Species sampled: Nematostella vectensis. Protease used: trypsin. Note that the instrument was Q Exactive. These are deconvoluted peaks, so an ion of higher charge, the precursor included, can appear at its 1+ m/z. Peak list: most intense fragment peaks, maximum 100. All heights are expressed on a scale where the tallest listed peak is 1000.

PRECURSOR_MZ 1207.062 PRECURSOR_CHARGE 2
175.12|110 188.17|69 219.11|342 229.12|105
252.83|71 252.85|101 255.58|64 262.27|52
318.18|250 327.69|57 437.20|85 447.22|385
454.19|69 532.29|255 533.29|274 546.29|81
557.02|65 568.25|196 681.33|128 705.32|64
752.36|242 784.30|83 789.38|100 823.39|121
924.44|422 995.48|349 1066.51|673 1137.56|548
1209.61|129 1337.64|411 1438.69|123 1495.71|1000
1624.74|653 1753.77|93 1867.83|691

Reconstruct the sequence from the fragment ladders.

Precursor neutral mass is 2412.109 Da (m/z 1207.062, charge state 2+).

The y series is read from the C-terminus and starts from water plus a proton (19.018):
y1 175.12: +156.10 = R
y3 437.20: +262.08 = a gap consistent with D + F, or D + M(+15.99), or M + M
y4 568.25: +131.05 = M
y5 681.33: +113.08 = L/I
y6 752.36: +71.03 = A
y7 823.39: +71.03 = A
y8 924.44: +101.05 = T
y9 995.48: +71.04 = A
y10 1066.51: +71.03 = A
y11 1137.56: +71.05 = A
y13 1337.64: +200.08 = a gap consistent with A + E
y14 1438.69: +101.05 = T
y15 1495.71: +57.02 = G
y16 1624.74: +129.03 = E
y17 1753.77: +129.03 = E
y18 1867.83: +114.06 = N
Difference between MH+ and the last y ion: 545.29 = a gap, left open

Reading from the N-terminal end, the b series starts at a proton (1.007):
b2 219.11: +218.10 = a gap consistent with A + F
b3 318.18: +99.07 = V
b4 447.22: +129.04 = E
b5 546.29: +99.07 = V
b7 789.38: +243.09 = a gap consistent with D + Q, or E + N, or G + W

The steps fix [218.10 Da]VEVNEEGT[200.08 Da]AAATAALM[262.08 Da]R, where a mass stands for residues that they leave open. I and L are not distinguished.

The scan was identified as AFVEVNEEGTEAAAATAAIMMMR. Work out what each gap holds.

218.10 = AF (calculated 218.106)
200.08 = EA (calculated 200.080)
262.08 = MM (calculated 262.081)
The whole peptide comes to 2412.112 Da, against 2412.109 measured.

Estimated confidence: 0.99
Marked peaks:
m/z 175.12: y1
m/z 219.11: b2
m/z 229.12: VE internal
m/z 318.18: b3
m/z 437.20: y3
m/z 447.22: b4
m/z 546.29: b5
m/z 568.25: y4
m/z 681.33: y5
m/z 752.36: y6
m/z 789.38: b7
m/z 823.39: y7
m/z 924.44: y8
m/z 995.48: y9
m/z 1066.51: y10
m/z 1137.56: y11
m/z 1337.64: y13
m/z 1438.69: y14
m/z 1495.71: y15
m/z 1624.74: y16
m/z 1753.77: y17
m/z 1867.83: y18